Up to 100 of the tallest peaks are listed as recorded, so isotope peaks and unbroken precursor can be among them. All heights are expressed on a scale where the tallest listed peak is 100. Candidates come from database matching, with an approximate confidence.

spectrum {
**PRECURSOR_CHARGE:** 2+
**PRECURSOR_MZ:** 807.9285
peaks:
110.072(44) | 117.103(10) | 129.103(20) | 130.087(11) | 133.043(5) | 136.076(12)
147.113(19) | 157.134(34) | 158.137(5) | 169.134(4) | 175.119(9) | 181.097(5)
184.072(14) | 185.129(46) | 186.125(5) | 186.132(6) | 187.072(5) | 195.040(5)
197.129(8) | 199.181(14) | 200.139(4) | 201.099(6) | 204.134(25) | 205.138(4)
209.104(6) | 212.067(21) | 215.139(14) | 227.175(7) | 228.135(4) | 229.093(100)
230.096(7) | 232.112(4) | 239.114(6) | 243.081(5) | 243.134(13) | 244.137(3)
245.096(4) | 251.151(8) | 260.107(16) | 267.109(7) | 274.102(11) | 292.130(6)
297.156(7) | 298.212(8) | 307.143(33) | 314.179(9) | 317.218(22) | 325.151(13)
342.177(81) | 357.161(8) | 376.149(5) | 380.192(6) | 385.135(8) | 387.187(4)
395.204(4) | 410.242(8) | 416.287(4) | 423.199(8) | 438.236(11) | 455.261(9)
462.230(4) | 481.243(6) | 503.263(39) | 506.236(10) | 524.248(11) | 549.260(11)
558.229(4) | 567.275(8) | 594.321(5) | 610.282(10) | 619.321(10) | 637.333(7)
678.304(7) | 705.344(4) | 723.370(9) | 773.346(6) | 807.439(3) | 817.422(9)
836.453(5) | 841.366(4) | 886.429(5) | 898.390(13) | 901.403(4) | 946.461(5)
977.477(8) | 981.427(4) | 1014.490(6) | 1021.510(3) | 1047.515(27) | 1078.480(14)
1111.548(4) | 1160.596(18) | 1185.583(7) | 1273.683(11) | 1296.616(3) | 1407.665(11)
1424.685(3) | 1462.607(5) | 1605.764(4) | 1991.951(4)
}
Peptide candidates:
* NNLLITELHEYQK | high, 99%
Explained intensity: 40%; Cleavages seen: 9 of 12; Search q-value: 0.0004; Observed mass: 1613.842 Da; Stretches of unproven order: L8-H9, Y11-Q12
Explained peaks: Imm-H = 110.072 | y1-H2O = 129.103 | y1-NH3 = 130.087 | Imm-Y = 136.076 | y1 = 147.113 | a2 = 201.099 | b2-NH3 = 212.067 | b2 = 229.093 | b2 13C = 230.096 | a3 = 314.179 | b3-NH3 = 325.151 | b3 = 342.177 | int(ELH) = 380.192 | y3 = 438.236 | b4 = 455.261 | int(TELH) = 481.243 | int(HEYQ) = 558.229 | y4 = 567.275 | y6 = 817.422 | y7 = 946.461 | y8 = 1047.515 | y9 = 1160.596 | y10 = 1273.683

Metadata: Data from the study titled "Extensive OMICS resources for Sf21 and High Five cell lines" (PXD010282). The study covers Spodoptera frugiperda and Trichoplusia ni. Sample conditions: strain: Sf21; material: cells; extract: tryptic peptides, high pH reversed-phase prefractionated; method: MaxQuant Andromeda peak list, HCD FTMS. Proteins were digested with trypsin. The software merged each recognised isotope cluster into one peak at charge 1.